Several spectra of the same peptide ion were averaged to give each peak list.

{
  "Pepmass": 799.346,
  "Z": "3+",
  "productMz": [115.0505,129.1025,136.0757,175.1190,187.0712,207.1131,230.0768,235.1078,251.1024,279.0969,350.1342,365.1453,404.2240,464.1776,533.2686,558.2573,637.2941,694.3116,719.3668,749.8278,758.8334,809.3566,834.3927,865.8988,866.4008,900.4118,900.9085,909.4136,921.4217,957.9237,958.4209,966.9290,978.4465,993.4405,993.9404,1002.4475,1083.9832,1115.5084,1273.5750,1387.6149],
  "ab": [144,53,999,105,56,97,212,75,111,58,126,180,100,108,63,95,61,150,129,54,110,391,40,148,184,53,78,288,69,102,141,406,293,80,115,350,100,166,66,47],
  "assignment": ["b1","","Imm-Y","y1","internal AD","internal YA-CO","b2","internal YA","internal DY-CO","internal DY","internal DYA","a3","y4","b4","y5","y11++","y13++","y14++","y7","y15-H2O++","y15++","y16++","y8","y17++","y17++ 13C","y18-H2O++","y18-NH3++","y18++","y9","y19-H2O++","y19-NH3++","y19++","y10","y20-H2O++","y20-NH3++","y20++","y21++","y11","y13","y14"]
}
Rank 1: (+43.01)-ADYADSLTENGTHGSDSVESAAR
Match probability: 0.99
Other possibilities: none
Monoisotopic mass: 2395.0160 Da
Cleavages seen: 18 of 22

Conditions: The sample originates from Escherichia coli. Fragmentation: HCD.